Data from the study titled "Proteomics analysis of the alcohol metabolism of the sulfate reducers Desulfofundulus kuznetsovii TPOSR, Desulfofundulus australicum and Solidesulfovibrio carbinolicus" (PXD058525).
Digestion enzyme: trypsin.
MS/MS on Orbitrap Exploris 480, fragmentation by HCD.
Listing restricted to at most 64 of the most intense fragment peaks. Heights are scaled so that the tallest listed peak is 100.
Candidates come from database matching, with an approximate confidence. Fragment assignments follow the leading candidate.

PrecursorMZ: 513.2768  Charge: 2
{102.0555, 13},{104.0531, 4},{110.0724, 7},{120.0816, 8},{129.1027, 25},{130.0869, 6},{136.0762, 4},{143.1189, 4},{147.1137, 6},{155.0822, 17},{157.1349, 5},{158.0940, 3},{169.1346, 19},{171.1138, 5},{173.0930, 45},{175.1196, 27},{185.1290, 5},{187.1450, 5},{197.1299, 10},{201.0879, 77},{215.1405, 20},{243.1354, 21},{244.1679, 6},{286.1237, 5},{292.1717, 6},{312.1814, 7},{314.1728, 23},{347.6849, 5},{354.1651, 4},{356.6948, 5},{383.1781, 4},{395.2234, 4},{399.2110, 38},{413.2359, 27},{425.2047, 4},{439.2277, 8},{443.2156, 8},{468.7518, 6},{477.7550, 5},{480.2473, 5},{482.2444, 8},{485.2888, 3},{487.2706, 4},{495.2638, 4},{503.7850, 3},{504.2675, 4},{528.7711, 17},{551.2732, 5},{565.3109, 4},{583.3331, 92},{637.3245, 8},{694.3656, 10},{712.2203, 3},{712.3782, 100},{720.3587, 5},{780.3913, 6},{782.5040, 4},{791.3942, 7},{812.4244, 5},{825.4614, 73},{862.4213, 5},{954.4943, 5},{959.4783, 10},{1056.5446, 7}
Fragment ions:
712.3782 → y6
583.3331 → y5
201.0879 → b2
825.4614 → y7
173.0930 → a2
399.2110 → y3
413.2359 → y7 2+
175.1196 → y1
314.1728 → b3
243.1354 → internal-EL
215.1405 → internal-EL-CO
102.0555 → Imm-E
694.3656 → y6-H2O
443.2156 → b4
312.1814 → y2
110.0724 → Imm-H
468.7518 → y8-H2O 2+
292.1717 → y5 2+
157.1349 → internal-AL-CO
477.7550 → y8 2+
954.4943 → y8
356.6948 → y6 2+
347.6849 → y6-H2O 2+
185.1290 → internal-AL
504.2675 → parent-H2O 2+
425.2047 → b4-H2O
495.2638 → y4-NH3
158.0940 → y1-NH3
Hits:
#1 AELEALSHR [99%]
Share of listed intensity explained: 72%
Cleavages seen: 7 of 8
Precursor neutral mass: 1024.539 Da
Order not shown by the fragments: A5-L6